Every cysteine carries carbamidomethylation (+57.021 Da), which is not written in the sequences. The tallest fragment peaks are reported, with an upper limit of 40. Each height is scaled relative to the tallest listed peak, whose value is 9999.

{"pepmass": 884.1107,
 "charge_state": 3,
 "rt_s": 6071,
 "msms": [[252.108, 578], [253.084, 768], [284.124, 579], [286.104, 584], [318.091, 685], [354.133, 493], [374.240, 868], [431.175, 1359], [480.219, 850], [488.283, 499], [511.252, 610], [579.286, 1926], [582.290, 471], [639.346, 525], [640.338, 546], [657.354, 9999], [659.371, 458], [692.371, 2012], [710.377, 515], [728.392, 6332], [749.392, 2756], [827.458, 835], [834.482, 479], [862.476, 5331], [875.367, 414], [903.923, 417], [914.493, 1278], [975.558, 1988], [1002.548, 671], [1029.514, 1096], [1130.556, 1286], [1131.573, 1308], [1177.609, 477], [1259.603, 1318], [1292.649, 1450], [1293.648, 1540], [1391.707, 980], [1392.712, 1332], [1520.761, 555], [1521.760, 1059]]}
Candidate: HNVEVLGILSDDVETDSVAPGENLK - near certain, 99%
Modifications: none
Precursor error: -1.2 ppm
Backbone bonds with an ion: 17 of 24
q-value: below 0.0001
Precursor neutral mass: 2649.310 Da
Order not fixed by the main ion series: H1-N2, V3-E4, S10-D11, P20-E22, N23-K25
Explained peaks: 252.11 b2; 284.12 internal-PGE; 318.09 internal-SDD; 374.24 y3; 431.18 internal-LSDD; 480.22 b4; 488.28 b9^2; 511.25 internal-PGENL; 579.29 b5; 639.35 y6-H2O; 657.35 y6; 692.37 b6; 710.38 y7-H2O; 728.39 y7; 749.39 b7; 827.46 y8; 834.48 a8; 862.48 b8; 903.92 b17-NH3^2; 914.49 y9; 975.56 b9; 1029.51 y10; 1130.56 y11; 1177.61 b11; 1259.60 y12; 1292.65 b12; 1293.65 b12 isotope; 1391.71 b13; 1392.71 b13 isotope; 1520.76 b14

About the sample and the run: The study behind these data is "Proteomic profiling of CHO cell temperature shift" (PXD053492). The analysed material came from Cricetulus griseus. Digestion of the proteins employed trypsin. For these measurements the instrument was Orbitrap Eclipse and fragmentation was done by HCD.